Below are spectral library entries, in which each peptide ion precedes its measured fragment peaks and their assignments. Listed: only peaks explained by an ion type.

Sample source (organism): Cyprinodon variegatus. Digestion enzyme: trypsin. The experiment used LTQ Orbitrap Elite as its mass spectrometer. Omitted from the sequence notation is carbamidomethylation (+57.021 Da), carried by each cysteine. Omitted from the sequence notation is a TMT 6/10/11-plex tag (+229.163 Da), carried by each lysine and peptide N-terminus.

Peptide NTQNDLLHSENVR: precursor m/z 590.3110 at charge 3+
101.0703 28 imm(Q)
110.0713 546 imm(H)
158.0925 41 y1-NH3
175.1192 220 y1
197.1038 30 int(HS-CO)
217.0824 51 int(SE)
223.1550 39 int(LH-CO)
225.0982 85 int(HS)
230.0770 51 int(ND)
230.1136 27 int(TQ)
230.1702 222 whole tag
244.0928 29 int(EN)
251.1502 49 int(LH)
257.1607 31 y2-NH3
274.1880 35 y2
316.2182 35 a1
331.1250 60 int(SEN)
344.2135 179 b1
354.1422 26 int(HSE)
388.2306 83 y3
417.2652 68 a2
427.2504 32 b2-H2O
468.1839 33 int(HSEN)
517.2720 82 y4
545.3254 67 a3
573.3194 265 b3
604.3053 627 y5
670.3339 36 b4-NH3
687.3619 82 b4
723.3517 104 y6-H2O
724.3373 97 y6-NH3
741.3641 684 y6
785.3642 136 b5-NH3
802.3895 999 b5
854.4481 201 y7
887.4778 48 a6
915.4733 169 b6
967.5312 54 y8
1000.5565 45 a7
1028.5540 36 b7
1179.5818 47 y10-NH3
Match confidence: firm

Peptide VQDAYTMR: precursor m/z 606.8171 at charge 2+
101.0710 55 imm(Q)
104.0527 143 imm(M)
112.0868 62 imm(R-NH3)
136.0759 542 imm(Y)
175.1193 699 y1
230.1703 999 whole tag
289.1327 204 y2-NH3
301.2437 265 a1
306.1598 148 y2
315.1305 179 int(QDA)
329.2393 208 b1
390.1812 115 y3-NH3
407.2068 80 y3
457.2964 116 b2
478.1953 53 int(QDAY)
570.2686 89 y4
572.3244 901 b3
615.3659 70 a4
641.3074 887 y5
643.3610 617 b4
756.3339 75 y6
806.4260 260 b5
884.3955 167 y7
907.4705 68 b6
1212.6250 576 parent
Match confidence: firm

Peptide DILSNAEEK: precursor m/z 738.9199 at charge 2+
230.1704 999 whole tag
345.1970 793 b1
376.2758 330 y1
430.2864 254 a2
458.2808 349 b2
505.3184 155 y2
543.3703 54 a3
571.3651 178 b3
634.3617 70 y3
640.3837 52 b4-H2O
658.3977 103 b4
705.3960 49 y4
772.4378 145 b5
843.4755 42 b6
906.4661 152 y6
1101.5522 60 b8
1476.8282 328 parent
Match confidence: firm